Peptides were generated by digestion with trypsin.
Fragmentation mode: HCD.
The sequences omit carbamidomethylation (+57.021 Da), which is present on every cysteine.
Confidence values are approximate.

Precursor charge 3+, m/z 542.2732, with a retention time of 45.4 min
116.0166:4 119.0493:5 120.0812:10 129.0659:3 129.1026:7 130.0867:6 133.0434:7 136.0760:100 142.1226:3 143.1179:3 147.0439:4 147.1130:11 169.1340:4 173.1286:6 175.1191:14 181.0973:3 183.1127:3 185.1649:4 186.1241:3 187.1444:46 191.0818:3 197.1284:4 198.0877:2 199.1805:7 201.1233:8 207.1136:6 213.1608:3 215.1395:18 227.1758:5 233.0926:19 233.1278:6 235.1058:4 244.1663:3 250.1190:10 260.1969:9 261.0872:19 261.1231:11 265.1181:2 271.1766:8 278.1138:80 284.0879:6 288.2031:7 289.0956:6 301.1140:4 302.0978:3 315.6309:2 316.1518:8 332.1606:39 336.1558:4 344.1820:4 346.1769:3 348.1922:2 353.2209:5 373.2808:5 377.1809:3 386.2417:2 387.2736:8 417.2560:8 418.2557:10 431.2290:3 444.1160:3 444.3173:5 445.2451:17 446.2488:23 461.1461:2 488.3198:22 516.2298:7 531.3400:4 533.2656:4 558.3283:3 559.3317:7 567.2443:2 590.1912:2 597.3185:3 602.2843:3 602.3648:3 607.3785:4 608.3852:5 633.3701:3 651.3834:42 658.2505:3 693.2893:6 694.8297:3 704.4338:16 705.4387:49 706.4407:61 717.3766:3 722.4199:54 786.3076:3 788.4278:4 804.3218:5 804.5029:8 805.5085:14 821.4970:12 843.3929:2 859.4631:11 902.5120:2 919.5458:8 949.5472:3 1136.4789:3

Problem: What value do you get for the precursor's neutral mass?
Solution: The m/z less the proton mass (1.00728), all multiplied by 3, is 1623.798 Da.

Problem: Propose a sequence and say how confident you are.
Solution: TLEGDCQVAYTVIR, 99%

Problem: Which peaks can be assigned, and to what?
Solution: {"immonium C(cam)": 133.0434, "immonium Y": 136.0760, "y1": 175.1191, "a2": 187.1444, "b2-H2O": 197.1284, "b2": 215.1395, "y2-NH3": 271.1766, "int. EGD-H2O": 284.0879, "y2": 288.2031, "int. EGD": 302.0978, "int. AYT": 336.1558, "b3": 344.1820, "y3": 387.2736, "int. GDCQ": 461.1461, "y4": 488.3198, "b5": 516.2298, "y5-H2O": 633.3701, "y5": 651.3834, "b6-H2O": 658.2505, "y6": 722.4199, "b7-H2O": 786.3076, "b7": 804.3218, "y7": 821.4970, "y8": 949.5472}
Probable co-eluting peptide: YNVPYAIIK, 2+, precursor 540.81. Ions: y1 147.1130, y2 260.1969, b2 278.1138, y3 373.2808, b3 377.1809, y4 444.3173, y5 607.3785, y6 704.4338